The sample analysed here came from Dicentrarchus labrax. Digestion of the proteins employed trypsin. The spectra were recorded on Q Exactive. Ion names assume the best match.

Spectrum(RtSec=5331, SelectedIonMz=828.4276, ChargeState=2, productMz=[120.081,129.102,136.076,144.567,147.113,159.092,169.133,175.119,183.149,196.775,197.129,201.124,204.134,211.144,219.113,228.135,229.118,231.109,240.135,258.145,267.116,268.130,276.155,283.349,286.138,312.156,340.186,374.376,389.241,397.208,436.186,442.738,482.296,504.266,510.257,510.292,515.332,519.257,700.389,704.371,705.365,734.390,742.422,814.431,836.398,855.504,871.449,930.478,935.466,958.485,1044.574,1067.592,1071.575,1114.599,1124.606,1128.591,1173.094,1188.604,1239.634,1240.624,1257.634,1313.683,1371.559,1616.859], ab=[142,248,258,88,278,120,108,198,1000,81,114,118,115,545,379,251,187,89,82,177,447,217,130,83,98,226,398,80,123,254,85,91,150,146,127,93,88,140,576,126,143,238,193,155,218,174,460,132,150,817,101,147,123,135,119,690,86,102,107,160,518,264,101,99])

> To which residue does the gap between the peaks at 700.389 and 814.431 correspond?
The two peaks differ by 114.042; this matches asparagine (N), residue mass 114.043.

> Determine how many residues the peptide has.
Residue count: 16.

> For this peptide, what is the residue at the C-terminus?
Lysine, written K.

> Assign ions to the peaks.
129.102  y1-H2O
147.113  y1
258.145  a3
268.130  b3-H2O
276.155  y2
286.138  b3
312.156  internal-PVD
340.186  internal-PIE
389.241  y3
397.208  internal-PIEG
504.266  y4
510.257  b5-H2O
510.292  internal-PIEGL
700.389  y6
734.390  y14^2
814.431  y7
871.449  y8
958.485  y9
1071.575  y10
1128.591  y11
1239.634  y12-H2O
1257.634  y12

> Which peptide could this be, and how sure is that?
- TSPIEGLSGNPVDLEK | confident, 99%
Likely also present: YMSSGPVVAM(+15.99)VWEGK [z=2] - y2 204.134, y4 519.257, y7 836.398, y8 935.466, y11 1188.604